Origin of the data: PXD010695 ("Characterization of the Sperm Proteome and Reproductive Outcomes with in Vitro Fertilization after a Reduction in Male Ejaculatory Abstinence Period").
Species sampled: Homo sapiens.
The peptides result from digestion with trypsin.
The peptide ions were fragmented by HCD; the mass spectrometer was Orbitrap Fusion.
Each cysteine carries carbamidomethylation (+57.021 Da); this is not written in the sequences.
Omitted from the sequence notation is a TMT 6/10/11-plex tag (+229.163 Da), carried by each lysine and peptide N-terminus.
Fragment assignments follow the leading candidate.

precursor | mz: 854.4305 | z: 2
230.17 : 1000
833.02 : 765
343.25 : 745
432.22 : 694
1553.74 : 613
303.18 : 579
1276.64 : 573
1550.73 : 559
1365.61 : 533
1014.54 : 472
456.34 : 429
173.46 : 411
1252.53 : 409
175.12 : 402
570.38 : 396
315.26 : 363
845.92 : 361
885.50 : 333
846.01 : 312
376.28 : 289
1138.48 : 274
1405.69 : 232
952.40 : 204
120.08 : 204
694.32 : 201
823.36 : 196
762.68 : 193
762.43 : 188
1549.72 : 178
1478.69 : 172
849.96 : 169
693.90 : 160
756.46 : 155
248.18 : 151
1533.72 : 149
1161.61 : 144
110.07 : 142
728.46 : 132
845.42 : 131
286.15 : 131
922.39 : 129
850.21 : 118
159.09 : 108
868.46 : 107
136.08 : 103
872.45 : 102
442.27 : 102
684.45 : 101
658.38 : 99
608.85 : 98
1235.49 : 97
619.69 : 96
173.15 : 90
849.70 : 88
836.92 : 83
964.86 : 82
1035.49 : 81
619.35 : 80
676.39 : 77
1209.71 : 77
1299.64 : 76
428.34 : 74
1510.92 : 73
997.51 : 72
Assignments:
* 175.12 = y1
* 303.18 = y2
* 432.22 = y3
* 694.32 = y5
* 823.36 = y6
* 952.40 = y7
* 1138.48 = y8
* 1252.53 = y9
* 1365.61 = y10
* 343.25 = b1
* 456.34 = b2
* 570.38 = b3
* 756.46 = b4
* 885.50 = b5
* 1014.54 = b6
* 1161.61 = b7
* 1276.64 = b8
* 1405.69 = b9
* 286.15 = y2-17
* 1235.49 = y9-17
* 997.51 = b6-17
* 315.26 = a1
* 428.34 = a2
* 728.46 = a4
* 845.42 = parent-18^2
* 845.92 = parent-17^2
* 120.08 = imm. F
* 159.09 = imm. W
* 230.17 = intact tag
Suggested sequence: LLNWEEFDEQR
Match probability: 99%
Elemental formula: C74[13C]4H115N18[15N]O24
Theoretical neutral mass: 1706.8467 Da
Precursor error: -0.1 ppm
Explained intensity: 60%
Backbone bonds with an ion: 10 of 10
Protein match: Uncharacterized protein C8orf74 (C8orf74, Q6P047)
Observed mass: 1706.846 Da
Order taken from the database: none